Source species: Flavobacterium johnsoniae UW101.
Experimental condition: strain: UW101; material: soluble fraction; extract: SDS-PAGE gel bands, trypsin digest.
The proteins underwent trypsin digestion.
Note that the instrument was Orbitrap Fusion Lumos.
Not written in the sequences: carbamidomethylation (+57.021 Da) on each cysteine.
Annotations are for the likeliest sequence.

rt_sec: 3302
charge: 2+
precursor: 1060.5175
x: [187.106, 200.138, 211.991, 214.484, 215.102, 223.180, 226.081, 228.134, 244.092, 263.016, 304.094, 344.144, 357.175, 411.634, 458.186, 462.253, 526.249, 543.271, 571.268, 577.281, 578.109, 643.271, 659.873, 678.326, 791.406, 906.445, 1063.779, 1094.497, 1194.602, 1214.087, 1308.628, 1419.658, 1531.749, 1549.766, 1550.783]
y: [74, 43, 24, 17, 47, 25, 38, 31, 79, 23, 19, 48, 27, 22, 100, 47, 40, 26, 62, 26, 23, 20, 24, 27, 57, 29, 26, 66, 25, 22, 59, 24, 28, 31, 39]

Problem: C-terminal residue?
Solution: K, lysine.

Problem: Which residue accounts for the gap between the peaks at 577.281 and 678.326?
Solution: The residue matching the gap of 101.045 is threonine (T), residue mass 101.048.

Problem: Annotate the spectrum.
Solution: 187.106 [a2], 200.138 [internal-NI-CO], 215.102 [b2], 226.081 [internal-EN-H2O], 228.134 [internal-NI], 244.092 [internal-EN], 304.094 [internal-GMD], 344.144 [b3], 357.175 [internal-ENI], 458.186 [b4], 462.253 [y4], 543.271 [a5], 571.268 [b5], 577.281 [y5], 678.326 [y6], 791.406 [y7], 906.445 [y8], 1094.497 [y10], 1308.628 [y12], 1419.658 [y13-NH3], 1531.749 [y14-H2O], 1549.766 [y14]

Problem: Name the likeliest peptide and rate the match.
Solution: DVENILQTLGMDLTDDSIK (0.99)

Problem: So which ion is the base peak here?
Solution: Assignment for m/z 458.186: b4, i.e. the first 4 residues (DVEN), charge 1+.

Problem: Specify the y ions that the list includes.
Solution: y4, y5, y6, y7, y8, y10, y12 and y14.